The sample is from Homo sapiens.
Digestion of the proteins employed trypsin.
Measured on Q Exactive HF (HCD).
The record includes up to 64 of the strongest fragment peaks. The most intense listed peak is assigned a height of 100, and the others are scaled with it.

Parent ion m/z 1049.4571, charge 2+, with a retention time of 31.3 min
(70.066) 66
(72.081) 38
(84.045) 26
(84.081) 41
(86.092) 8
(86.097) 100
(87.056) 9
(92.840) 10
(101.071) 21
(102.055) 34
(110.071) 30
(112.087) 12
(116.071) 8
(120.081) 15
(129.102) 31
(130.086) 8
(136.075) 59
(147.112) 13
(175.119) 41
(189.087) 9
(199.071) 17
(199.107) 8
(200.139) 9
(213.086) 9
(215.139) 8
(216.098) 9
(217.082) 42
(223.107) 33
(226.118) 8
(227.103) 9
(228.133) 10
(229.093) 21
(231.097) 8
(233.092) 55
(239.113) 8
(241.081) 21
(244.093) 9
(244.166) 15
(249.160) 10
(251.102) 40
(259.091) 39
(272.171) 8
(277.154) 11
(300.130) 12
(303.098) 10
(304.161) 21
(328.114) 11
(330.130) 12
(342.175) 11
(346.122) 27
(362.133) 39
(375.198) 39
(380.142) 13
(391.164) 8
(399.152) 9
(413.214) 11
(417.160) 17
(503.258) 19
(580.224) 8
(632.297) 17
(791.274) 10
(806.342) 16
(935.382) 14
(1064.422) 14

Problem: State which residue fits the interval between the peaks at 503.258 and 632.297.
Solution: Gap 129.039: glutamate (E), residue mass 129.043.

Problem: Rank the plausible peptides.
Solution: YSEEANNLIEEC[+71.0371]EQAER
P(correct): 99%

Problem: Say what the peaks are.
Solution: y1 at 175.119 | y2 at 304.161 | y3 at 375.198 | y4 at 503.258 | y5 at 632.297 | y6 at 806.342 | y7 at 935.382 | y8 at 1064.422 | b2 at 251.102 | b3 at 380.142 | b5 at 580.224 | b2-H2O at 233.092 | b3-H2O at 362.133 | b7-NH3 at 791.274 | a2 at 223.107 | internal-SE-CO at 189.087 | internal-SE-H2O at 199.071 | internal-NL-CO at 200.139 | internal-SE at 217.082 | internal-NL at 228.133 | internal-NN at 229.093 | internal-EE-CO at 231.097 | internal-EE-H2O at 241.081 | internal-EE at 259.091 | internal-ANN at 300.130 | internal-SEE-H2O at 328.114 | internal-EEA at 330.130 | internal-NNL at 342.175 | internal-SEE at 346.122 | internal-ANNL at 413.214 | internal-SEEA at 417.160 | immonium E-H2O at 84.045 | immonium L/I at 86.097 | immonium N at 87.056 | immonium Q at 101.071 | immonium E at 102.055 | immonium R-NH3 at 112.087 | immonium Y at 136.075

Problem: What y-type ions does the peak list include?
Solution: y1, y2, y3, y4, y5, y6, y7 and y8.